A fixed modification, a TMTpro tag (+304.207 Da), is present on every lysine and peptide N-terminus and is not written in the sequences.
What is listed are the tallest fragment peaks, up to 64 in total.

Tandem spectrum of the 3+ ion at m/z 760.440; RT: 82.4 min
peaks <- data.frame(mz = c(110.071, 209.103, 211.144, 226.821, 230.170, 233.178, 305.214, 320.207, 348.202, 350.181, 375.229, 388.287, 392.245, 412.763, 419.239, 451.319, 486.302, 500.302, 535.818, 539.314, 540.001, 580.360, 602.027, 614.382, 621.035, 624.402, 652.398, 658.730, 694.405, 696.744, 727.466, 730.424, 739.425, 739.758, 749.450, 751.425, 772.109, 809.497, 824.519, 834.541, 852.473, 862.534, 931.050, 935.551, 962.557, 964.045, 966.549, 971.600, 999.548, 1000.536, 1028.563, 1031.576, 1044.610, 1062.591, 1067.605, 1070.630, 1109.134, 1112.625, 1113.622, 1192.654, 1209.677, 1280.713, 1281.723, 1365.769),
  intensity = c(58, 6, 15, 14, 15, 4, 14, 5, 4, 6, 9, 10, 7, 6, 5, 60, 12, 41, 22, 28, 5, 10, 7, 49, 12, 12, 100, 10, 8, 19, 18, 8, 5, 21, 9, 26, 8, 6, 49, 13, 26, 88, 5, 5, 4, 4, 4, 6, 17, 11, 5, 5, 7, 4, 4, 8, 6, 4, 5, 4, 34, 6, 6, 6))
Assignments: 451.319 y1 +K; 580.360 y2 +E; 694.405 y3 +N; 751.425 y4 +G; 852.473 y5 +T; 999.548 y6 +F; 1112.625 y7 +I; 1209.677 y8 +P; 1280.713 y9 +A; 392.245 b1 +S; 539.314 b2 +F; 652.398 b3 +I; 749.450 b4 +P; 862.534 b5 +L; 500.302 b6 2+ +H; 1070.630 b7 +A; 535.818 b7 2+; 1192.654 y8-NH3; 624.402 a3; 834.541 a5; 209.103 HA internal; 211.144 IP internal; 348.202 PLH internal; 419.239 PLHA internal; 110.071 Imm-H; 305.214 cleaved tag; 1113.622 y7 M+1; 1281.723 y9 M+1
Hits:
- SFIPLHAPIFTGNEK (confidence 0.99)
PTMs: only the fixed ones
Calculated mass: 2278.2971 Da
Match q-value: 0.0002
Protein match: GDP-perosamine synthase (Bd1679, Q6MMF4)
Precursor neutral mass: 2278.298 Da

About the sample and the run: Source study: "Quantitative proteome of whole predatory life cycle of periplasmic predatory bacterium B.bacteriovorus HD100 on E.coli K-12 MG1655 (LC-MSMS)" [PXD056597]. This sample is of Bdellovibrio bacteriovorus HD100 origin. Sample details: strain: HD100 and K-12 MG1655; material: cell pellet; genotype: wild type; medium: Ca/HEPES buffer. Enzyme used for proteolysis: trypsin. For these measurements the instrument was Orbitrap Fusion Lumos.